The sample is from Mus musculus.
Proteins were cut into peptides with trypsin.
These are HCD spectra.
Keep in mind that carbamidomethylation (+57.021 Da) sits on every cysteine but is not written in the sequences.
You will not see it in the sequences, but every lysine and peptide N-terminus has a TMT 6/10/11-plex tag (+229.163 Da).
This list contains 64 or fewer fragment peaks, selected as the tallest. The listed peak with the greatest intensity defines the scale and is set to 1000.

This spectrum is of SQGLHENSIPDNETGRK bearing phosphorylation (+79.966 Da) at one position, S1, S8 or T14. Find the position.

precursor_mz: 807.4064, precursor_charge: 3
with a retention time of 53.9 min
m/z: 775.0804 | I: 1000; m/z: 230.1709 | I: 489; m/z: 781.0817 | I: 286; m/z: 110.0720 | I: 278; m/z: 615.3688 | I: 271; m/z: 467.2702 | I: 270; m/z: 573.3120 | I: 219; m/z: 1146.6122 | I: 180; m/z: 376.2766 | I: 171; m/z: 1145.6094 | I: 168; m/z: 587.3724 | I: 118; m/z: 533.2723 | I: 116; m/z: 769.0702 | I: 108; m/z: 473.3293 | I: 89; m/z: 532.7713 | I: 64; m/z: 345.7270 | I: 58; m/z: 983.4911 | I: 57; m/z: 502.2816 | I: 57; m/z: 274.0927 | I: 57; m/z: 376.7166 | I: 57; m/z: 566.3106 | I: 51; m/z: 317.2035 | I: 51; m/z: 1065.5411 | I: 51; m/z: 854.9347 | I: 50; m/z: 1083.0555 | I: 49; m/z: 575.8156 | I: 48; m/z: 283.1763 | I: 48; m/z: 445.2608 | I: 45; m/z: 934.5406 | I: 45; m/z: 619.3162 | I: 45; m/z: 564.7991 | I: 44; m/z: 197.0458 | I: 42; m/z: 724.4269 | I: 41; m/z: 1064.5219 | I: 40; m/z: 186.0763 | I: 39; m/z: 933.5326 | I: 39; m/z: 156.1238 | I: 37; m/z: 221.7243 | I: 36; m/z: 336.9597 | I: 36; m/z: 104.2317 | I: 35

S8 is the site: SQGLHENS[+79.9663]IPDNETGRK. The observation of y6^2 at 467.2702, y8^2 at 573.3120 and y8 at 1145.6094 is consistent with S8 and inconsistent with T14. Looking at b5^2 at 376.7166, b3 at 502.2816 and b4 at 615.3688, the match is with S8, not with S1.

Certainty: firm
Marked peaks: y1 = 376.28, y4^2 = 345.73, y6 = 933.53, y6^2 = 467.27, y8 = 1145.61, y8^2 = 573.31, b1 = 317.20, b2 = 445.26, b3 = 502.28, b4 = 615.37, b5^2 = 376.72, y8-17^2 = 564.80, b8-98^2 = 532.77, a4 = 587.37, immonium H = 110.07, cleaved tag = 230.17, y6 13C = 934.54, y8 13C = 1146.61